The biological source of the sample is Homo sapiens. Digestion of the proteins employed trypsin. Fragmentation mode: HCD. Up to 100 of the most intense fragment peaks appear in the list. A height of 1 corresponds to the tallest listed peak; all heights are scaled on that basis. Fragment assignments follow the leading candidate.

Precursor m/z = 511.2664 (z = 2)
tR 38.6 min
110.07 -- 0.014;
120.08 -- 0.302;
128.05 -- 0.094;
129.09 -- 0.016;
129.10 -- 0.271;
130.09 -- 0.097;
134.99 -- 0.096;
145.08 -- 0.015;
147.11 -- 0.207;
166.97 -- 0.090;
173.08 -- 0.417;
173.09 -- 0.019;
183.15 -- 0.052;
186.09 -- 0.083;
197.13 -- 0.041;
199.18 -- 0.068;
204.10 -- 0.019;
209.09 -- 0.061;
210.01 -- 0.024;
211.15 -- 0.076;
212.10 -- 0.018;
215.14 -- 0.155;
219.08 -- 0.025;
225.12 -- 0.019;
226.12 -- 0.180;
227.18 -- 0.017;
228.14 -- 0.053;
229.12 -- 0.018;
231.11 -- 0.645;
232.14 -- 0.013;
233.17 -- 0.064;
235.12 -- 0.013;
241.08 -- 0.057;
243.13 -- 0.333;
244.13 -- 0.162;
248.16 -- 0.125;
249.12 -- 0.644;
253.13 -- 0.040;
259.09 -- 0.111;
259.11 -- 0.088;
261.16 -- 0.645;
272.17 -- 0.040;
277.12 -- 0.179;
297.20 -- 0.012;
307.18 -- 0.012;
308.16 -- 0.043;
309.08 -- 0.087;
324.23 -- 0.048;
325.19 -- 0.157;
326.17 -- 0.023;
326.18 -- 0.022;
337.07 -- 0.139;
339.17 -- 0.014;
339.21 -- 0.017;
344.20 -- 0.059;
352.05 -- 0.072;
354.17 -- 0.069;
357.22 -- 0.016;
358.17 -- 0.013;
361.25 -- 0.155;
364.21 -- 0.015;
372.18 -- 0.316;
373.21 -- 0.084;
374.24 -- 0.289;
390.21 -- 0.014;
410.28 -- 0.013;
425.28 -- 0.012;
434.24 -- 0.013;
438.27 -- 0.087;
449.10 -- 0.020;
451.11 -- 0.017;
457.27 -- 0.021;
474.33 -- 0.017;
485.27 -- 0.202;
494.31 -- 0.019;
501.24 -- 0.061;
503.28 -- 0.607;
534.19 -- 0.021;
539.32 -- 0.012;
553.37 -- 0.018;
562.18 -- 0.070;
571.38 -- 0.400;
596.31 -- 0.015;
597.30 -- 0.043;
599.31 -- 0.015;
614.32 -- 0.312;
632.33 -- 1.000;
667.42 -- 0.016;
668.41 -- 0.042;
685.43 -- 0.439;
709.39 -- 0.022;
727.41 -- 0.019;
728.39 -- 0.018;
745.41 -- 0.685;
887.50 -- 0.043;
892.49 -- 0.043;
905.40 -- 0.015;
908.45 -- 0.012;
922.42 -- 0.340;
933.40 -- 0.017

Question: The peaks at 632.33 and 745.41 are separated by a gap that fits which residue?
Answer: Subtraction gives 113.08, which matches the residue mass of leucine or isoleucine (L/I) (113.08).

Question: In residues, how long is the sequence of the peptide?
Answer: Residues: 8.

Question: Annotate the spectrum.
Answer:
147.11,y1 +K
261.16,y2 +N
374.24,y3 +I
503.28,y4 +E
632.33,y5 +E
745.41,y6 +L
373.21,y6++
892.49,y7 +F
277.12,b2 +Q(deam)F
390.21,b3 +L
129.10,y1-H2O
130.09,y1-NH3
244.13,y2-NH3
357.22,y3-NH3
485.27,y4-H2O
614.32,y5-H2O
727.41,y6-H2O
728.39,y6-NH3
364.21,y6-H2O++
259.11,b2-H2O
501.24,b4-H2O
249.12,a2
215.14,int. LE-CO
225.12,int. LE-H2O
228.14,int. IN
241.08,int. EE-H2O
243.13,int. LE
259.09,int. EE
354.17,int. LEE-H2O
372.18,int. LEE
120.08,imm. F

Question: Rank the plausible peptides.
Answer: Q(deam)FLEEINK - 99%